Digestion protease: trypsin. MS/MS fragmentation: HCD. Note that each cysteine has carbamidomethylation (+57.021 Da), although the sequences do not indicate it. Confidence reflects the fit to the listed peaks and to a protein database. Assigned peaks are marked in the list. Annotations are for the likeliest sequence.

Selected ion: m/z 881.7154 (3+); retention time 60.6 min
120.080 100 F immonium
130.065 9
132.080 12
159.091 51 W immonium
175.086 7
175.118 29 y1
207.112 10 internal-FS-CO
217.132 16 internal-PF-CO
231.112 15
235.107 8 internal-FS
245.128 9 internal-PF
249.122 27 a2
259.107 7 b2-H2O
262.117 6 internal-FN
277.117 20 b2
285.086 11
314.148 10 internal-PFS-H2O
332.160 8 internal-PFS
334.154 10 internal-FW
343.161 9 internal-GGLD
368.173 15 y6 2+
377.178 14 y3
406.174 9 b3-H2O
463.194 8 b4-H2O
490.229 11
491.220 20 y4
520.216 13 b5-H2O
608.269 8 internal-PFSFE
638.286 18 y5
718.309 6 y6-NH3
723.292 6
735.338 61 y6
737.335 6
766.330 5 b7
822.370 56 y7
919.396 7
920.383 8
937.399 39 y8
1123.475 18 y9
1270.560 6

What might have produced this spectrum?
EFFGGLDPFSFEFWDSPFNSDR
Match confidence: very strong, 99%
Other contenders: -

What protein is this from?
DnaJ homolog subfamily B member 8 (DNAJB8, Q8NHS0), residues 102 to 123.